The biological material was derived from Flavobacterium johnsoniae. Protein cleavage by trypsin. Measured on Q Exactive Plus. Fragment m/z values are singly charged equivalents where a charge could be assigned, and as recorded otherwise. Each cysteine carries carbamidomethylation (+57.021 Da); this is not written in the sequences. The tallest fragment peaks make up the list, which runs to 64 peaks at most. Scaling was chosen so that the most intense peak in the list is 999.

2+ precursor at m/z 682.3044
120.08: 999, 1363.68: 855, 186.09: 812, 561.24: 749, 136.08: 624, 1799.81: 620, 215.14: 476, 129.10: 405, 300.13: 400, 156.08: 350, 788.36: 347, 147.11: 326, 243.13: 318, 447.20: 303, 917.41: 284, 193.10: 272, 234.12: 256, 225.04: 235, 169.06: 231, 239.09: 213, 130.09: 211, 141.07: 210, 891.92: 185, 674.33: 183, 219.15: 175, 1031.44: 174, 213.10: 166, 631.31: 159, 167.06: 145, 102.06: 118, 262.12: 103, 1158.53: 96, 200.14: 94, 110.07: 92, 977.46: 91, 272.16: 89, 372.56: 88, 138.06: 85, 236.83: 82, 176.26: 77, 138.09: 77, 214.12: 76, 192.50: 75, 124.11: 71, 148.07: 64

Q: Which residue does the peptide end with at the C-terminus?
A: Residue: histidine (H).

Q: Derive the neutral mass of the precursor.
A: (m/z − 1.00728) × 2 = 1362.594 Da.

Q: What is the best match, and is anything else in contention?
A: ANFNENINFSGH - confident, 99%

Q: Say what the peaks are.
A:
| m/z | ion |
|---|---|
| 120.08 | imm(F) |
| 186.09 | b(2) |
| 561.24 | y(5) |
| 300.13 | y(3) |
| 156.08 | y(1) |
| 788.36 | y(7) |
| 447.20 | b(4) |
| 917.41 | b(8) |
| 234.12 | int NF-CO |
| 169.06 | b(2)-NH3 |
| 674.33 | y(6) |
| 1031.44 | y(9) |
| 213.10 | y(2) |
| 102.06 | imm(E) |
| 262.12 | int NF |
| 110.07 | imm(H) |

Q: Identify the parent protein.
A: PKD domain containing protein (Fjoh_1123, A5FKW5), residues 1081 to 1092.

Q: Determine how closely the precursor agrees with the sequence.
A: m/z calculated: 682.3049. Resulting error: -0.8 ppm.

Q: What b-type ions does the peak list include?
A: b2, b4 and b8.

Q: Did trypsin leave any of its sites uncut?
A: No missed cleavages.